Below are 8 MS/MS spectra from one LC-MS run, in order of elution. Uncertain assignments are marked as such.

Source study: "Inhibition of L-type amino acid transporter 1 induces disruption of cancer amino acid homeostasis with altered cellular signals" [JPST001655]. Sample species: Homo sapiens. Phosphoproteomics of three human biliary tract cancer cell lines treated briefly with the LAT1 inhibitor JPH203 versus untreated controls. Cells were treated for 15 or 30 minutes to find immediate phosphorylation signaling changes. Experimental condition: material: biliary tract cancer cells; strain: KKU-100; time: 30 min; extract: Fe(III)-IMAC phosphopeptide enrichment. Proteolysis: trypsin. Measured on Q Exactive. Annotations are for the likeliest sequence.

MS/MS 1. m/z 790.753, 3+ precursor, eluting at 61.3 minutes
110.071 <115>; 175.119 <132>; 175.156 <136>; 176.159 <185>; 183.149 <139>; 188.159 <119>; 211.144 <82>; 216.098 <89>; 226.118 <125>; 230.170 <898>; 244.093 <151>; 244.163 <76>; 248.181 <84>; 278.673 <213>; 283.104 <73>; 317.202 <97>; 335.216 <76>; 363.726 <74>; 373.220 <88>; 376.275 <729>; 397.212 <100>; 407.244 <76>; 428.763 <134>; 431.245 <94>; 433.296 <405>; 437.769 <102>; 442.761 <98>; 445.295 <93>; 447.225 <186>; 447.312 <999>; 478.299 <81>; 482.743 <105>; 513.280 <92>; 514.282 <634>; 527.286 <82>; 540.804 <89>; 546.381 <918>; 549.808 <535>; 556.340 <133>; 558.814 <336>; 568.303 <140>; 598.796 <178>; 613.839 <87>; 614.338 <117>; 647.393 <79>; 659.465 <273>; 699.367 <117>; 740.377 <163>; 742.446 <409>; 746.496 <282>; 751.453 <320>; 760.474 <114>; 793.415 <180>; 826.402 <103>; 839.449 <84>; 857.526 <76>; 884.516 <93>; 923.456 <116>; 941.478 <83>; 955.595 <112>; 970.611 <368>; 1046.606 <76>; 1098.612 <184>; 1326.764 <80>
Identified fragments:
mz,ion
216.098,int GSA
230.170,whole tag
244.093,int DQ
244.163,b2^2+
278.673,b3-H3PO4^2+
335.216,b4-H3PO4^2+
363.726,b5-H3PO4^2+
376.275,y1
407.244,b6-H3PO4^2+
442.761,b7-H3PO4^2+
447.225,b6-H2O^2+
447.312,y2
482.743,b7-H2O^2+
546.381,y3
549.808,b9-H3PO4^2+
556.340,b3-H3PO4
598.796,b9^2+
613.839,b10-H3PO4^2+
614.338,b10-H3PO4^2+ isotope
659.465,y4
699.367,b12-H3PO4^2+
746.496,y5
793.415,y14-H2O^2+
857.526,y6-H2O
884.516,b7-H3PO4
1046.606,y8
1098.612,b9-H3PO4
Possible identities:
1) (+229.16)-TRS(+79.97)IGSAVDQGNESIVAK(+229.16) (confidence 0.85)
2) (+229.16)-T(+79.97)RSIGSAVDQGNESIVAK(+229.16) (confidence 0.10)
These differ only in where the modification sits.
PTMs: a TMT 6/10/11-plex tag on the N-terminus, phosphorylation on S3 and a TMT 6/10/11-plex tag on K18

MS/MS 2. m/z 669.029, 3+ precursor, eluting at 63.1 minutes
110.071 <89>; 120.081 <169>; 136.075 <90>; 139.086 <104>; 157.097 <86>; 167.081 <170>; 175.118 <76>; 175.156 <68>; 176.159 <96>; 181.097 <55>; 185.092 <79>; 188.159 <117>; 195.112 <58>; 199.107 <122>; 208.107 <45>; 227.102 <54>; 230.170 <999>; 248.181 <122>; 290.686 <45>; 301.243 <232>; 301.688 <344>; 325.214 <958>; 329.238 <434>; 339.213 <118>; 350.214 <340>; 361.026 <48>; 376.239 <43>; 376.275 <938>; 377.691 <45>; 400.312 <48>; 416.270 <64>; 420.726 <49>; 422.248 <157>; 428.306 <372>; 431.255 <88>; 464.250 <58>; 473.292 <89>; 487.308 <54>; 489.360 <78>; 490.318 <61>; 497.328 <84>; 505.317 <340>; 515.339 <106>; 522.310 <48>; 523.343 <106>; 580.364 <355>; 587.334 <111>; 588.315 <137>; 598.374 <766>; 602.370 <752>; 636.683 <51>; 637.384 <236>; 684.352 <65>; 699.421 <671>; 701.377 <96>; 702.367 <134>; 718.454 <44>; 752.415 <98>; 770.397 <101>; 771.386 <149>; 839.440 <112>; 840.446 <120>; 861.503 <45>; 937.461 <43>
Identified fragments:
mz,ion
157.097,int PS-CO
167.081,int PS-H2O
185.092,int PS
195.112,int PP
199.107,int EP-CO
227.102,int EP
230.170,whole tag
301.243,a1
301.688,y3^2+
329.238,b1
350.214,y4^2+
376.275,y1
400.312,a2
428.306,b2
487.308,y2-H2O
497.328,b3-H2O
505.317,y2
515.339,b3
598.374,b4-H3PO4
602.370,y3
699.421,y4
Possible identities:
1) (+229.16)-VVST(+79.97)PPSVTEPPEK(+229.16) (confidence 0.90)
PTMs: a TMT 6/10/11-plex tag on the N-terminus, phosphorylation on T4 and a TMT 6/10/11-plex tag on K14

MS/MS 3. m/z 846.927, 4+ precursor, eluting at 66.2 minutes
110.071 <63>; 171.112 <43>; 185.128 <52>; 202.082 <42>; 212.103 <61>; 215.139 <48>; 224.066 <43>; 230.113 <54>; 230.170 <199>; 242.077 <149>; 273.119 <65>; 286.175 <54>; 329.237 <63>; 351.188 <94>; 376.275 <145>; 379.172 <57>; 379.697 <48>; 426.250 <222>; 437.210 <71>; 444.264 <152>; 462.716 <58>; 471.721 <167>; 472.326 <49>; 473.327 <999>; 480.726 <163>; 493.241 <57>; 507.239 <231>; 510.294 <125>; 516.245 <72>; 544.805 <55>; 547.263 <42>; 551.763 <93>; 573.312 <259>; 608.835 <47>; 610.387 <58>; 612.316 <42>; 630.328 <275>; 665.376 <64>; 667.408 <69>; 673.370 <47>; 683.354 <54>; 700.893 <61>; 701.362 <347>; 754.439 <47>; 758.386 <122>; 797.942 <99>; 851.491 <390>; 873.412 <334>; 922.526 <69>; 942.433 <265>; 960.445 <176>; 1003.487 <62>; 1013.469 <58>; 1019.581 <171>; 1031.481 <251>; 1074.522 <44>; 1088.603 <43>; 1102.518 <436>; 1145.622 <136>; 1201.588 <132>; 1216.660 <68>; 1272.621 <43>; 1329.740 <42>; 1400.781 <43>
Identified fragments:
mz,ion
110.071,immonium H
171.112,int AV
185.128,int LA
202.082,int SGG
212.103,int QT-H2O
215.139,int TL
230.113,int QT
230.170,whole tag
273.119,int ASGG
286.175,int TLA
329.237,b1
376.275,y1
379.172,int PSGH
426.250,y6^2+
444.264,b2
473.327,y2
510.294,y8^2+
544.805,y9-H3PO4^2+
547.263,int PAPSGH
573.312,b3
608.835,y11-H3PO4^2+
610.387,y3
612.316,b4-H2O
630.328,b4
665.376,y12-H3PO4^2+
667.408,y4
673.370,a5
683.354,b5-H2O
700.893,y13-H3PO4^2+
701.362,b5
754.439,y5
758.386,b6
851.491,y6
873.412,b7
922.526,y7
942.433,b8-H2O
960.445,b8
1003.487,a9
1013.469,b9-H2O
1019.581,y8
1031.481,b9
1074.522,a10
1088.603,y9-H3PO4
1102.518,b10
1145.622,y10-H3PO4
1201.588,b11
1216.660,y11-H3PO4
1272.621,b12
1329.740,y12-H3PO4
1400.781,y13-H3PO4
Possible identities:
1) (+229.16)-VDEGAGDSAAVASGGAQTLALAGS(+79.97)PAPSGHPK(+229.16) (confidence 0.99)
PTMs: a TMT 6/10/11-plex tag on the N-terminus, phosphorylation on S24 and a TMT 6/10/11-plex tag on K32

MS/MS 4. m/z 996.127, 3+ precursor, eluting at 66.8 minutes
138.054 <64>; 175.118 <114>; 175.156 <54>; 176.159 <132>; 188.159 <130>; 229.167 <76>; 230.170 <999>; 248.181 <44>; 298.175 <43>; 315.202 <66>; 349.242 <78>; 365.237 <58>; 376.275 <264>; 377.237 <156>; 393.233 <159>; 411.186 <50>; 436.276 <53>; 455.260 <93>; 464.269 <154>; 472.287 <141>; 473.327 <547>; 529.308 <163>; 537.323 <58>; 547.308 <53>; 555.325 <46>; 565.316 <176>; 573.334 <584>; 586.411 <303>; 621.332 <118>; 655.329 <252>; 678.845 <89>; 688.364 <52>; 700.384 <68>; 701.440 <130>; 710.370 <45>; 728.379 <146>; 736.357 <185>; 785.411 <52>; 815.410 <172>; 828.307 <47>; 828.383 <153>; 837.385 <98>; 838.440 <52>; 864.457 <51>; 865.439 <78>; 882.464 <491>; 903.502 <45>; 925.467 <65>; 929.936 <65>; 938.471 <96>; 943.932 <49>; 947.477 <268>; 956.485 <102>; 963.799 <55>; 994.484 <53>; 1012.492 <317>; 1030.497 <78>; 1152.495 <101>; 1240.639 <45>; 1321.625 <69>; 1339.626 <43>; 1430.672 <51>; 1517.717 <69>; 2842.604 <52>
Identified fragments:
mz,ion
230.170,whole tag
365.237,a1
376.275,y1
393.233,b1
473.327,y2
586.411,y3
621.332,b6^2+
655.329,b3
678.845,b7^2+
701.440,y4
736.357,b8^2+
828.383,b10-H3PO4^2+
Possible identities:
1) (+229.16)-YFDNK(+229.16)DDDS(+79.97)DTETSNDLPK(+229.16) (confidence 0.30)
2) (+229.16)-YFDNK(+229.16)DDDSDTETS(+79.97)NDLPK(+229.16) (confidence 0.30)
3) (+229.16)-YFDNK(+229.16)DDDSDTET(+79.97)SNDLPK(+229.16) (confidence 0.25)
4) (+229.16)-YFDNK(+229.16)DDDSDT(+79.97)ETSNDLPK(+229.16) (confidence 0.10)
These differ only in where the modification sits.

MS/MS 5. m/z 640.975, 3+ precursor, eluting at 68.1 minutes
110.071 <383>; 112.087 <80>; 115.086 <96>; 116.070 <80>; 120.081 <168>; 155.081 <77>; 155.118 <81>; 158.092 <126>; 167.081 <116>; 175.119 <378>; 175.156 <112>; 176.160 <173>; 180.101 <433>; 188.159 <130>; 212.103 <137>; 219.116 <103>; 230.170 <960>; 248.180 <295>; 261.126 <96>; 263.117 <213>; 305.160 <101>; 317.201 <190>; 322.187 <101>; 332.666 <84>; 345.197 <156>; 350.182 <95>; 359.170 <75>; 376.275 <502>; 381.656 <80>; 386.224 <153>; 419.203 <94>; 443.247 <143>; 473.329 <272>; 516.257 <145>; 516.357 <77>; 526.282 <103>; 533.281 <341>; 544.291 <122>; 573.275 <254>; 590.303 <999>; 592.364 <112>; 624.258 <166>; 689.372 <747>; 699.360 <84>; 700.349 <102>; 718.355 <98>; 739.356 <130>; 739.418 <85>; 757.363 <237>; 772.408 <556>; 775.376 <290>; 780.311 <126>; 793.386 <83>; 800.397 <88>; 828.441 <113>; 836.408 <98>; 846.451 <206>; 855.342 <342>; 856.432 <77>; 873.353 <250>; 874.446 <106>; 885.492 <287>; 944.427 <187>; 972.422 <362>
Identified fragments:
mz,ion
112.087,immonium R-NH3
120.081,immonium F
155.081,int GP
158.092,y1-NH3
175.119,y1
212.103,int PN
230.170,whole tag
261.126,int LM(+15.99)
305.160,y2-NH3
317.201,b1
322.187,y2
359.170,int PNF
386.224,b2-H3PO4
419.203,y3-NH3
443.247,b3-H3PO4
516.257,y4-NH3
533.281,y4
544.291,b4-H3PO4
573.275,y5-NH3
590.303,y5
624.258,b4-H2O
689.372,y6
718.355,b6-H3PO4
772.408,y7-CH4SO
775.376,b7-H3PO4
836.408,y7
855.342,b7-H2O
873.353,b7
874.446,b8-H3PO4
885.492,y8-CH4SO
944.427,a8
972.422,b8
Possible identities:
1) (+229.16)-SS(+79.97)GTSSGVLM(+15.99)VGPNFR (confidence 0.90)
PTMs: a TMT 6/10/11-plex tag on the N-terminus, phosphorylation on S2 and oxidation on M10

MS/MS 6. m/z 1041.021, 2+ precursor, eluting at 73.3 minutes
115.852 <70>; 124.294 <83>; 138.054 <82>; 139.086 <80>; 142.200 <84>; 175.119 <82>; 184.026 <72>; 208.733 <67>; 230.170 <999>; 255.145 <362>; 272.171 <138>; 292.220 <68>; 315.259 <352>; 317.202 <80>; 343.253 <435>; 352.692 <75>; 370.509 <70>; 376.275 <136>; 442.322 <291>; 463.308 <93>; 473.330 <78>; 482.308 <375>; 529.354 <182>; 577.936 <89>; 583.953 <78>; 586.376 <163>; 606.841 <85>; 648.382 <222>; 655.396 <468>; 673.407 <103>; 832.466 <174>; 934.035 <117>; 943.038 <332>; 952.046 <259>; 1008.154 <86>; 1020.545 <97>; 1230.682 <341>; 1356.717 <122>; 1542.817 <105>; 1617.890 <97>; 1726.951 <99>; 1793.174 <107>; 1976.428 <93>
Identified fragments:
mz,ion
175.119,y1
230.170,whole tag
255.145,y2-NH3
272.171,y2
315.259,a1
343.253,b1
442.322,b2
482.308,y4
529.354,b3
586.376,b4
648.382,y6-H3PO4
655.396,b5-H3PO4
832.466,y8-H3PO4
1020.545,y10-H3PO4
1230.682,y12-H3PO4
Possible identities:
1) (+229.16)-IVSGS(+79.97)PISTPSPS(+79.97)PLPR (confidence 0.90)
PTMs: a TMT 6/10/11-plex tag on the N-terminus, phosphorylation on S5 and phosphorylation on S13

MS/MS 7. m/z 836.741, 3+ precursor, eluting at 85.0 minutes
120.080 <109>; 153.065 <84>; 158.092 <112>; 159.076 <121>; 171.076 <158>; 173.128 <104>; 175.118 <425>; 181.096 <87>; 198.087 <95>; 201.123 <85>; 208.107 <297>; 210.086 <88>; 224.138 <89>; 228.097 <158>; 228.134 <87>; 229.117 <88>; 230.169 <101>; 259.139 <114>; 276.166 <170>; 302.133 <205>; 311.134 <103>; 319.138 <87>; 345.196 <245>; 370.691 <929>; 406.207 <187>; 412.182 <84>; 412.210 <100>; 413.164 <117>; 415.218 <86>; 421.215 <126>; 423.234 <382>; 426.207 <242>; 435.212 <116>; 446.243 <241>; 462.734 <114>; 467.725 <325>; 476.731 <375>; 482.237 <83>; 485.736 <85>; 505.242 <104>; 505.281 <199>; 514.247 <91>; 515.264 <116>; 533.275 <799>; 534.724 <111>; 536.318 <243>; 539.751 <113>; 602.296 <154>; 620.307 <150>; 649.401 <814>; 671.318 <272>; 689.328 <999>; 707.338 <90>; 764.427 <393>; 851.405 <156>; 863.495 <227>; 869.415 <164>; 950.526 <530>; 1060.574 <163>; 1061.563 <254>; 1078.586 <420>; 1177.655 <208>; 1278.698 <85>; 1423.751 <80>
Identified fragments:
mz,ion
120.080,immonium F
158.092,y1-NH3
159.076,int TG
173.128,int TV-CO
175.118,y1
201.123,int TV
228.134,int VQ
229.117,int DL
230.169,whole tag
259.139,y2-NH3
276.166,y2
302.133,int SVD
345.196,b1
406.207,y3-NH3
415.218,int SVDL
423.234,y3
446.243,b2
505.281,a3
515.264,b3-H2O
533.275,b3
536.318,y4
602.296,b4-H2O
620.307,b4
649.401,y5
689.328,b5-H2O
707.338,b5
764.427,y6
863.495,y7
950.526,y8
1060.574,y9-H2O
1061.563,y9-NH3
1078.586,y9
1177.655,y10
1278.698,y11
Possible identities:
1) (+229.16)-DTSSSPT(+79.97)TGSTVQSVDLIFTR (confidence 0.30)
2) (+229.16)-DTSSSPTT(+79.97)GSTVQSVDLIFTR (confidence 0.25)
3) (+229.16)-DTSSS(+79.97)PTTGSTVQSVDLIFTR (confidence 0.20)
4) (+229.16)-DTSSSPTTGS(+79.97)TVQSVDLIFTR (confidence 0.15)
These differ only in where the modification sits.

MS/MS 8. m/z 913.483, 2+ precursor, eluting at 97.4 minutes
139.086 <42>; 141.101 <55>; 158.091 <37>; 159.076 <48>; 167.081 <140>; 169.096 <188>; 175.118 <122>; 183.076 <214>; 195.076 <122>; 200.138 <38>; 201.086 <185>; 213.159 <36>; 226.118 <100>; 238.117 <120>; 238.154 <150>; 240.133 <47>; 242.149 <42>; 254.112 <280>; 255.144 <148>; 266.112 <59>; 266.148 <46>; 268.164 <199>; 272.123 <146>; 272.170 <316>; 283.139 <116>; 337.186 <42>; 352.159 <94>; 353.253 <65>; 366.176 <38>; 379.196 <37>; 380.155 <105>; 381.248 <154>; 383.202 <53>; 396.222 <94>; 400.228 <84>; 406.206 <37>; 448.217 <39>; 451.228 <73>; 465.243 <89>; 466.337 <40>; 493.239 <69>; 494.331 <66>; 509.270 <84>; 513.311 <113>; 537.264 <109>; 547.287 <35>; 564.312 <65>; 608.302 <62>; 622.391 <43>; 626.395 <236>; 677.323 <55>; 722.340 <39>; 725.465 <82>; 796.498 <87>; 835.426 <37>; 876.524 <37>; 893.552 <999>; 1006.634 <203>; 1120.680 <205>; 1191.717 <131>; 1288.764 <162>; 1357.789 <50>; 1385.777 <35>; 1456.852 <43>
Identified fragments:
mz,ion
141.101,int PA-CO
158.091,y1-NH3
159.076,int SA
169.096,int PA
175.118,y1
183.076,b2-H2O
201.086,b2
213.159,int VL
226.118,int QP
242.149,int LQ
254.112,b3-H2O
255.144,y2-NH3
268.164,int PAV
272.123,b3
272.170,y2
283.139,int PAN
381.248,int LPAV
383.202,y3-NH3
396.222,int PANL
400.228,y3
494.331,int PAVLL
513.311,y4
537.264,b6-H3PO4
564.312,int PANLPA
608.302,b7-H3PO4
622.391,int PAVLLQ
626.395,y5
722.340,b8-H3PO4
725.465,y6
796.498,y7
835.426,b9-H3PO4
876.524,y8-NH3
893.552,y8
1006.634,y9
1120.680,y10
1191.717,y11
1288.764,y12
1357.789,y13-H3PO4
1456.852,y14-H3PO4
Possible identities:
1) (+42.01)-ASAVS(+79.97)PANLPAVLLQPR (confidence 0.99)
PTMs: acetylation on the N-terminus and phosphorylation on S5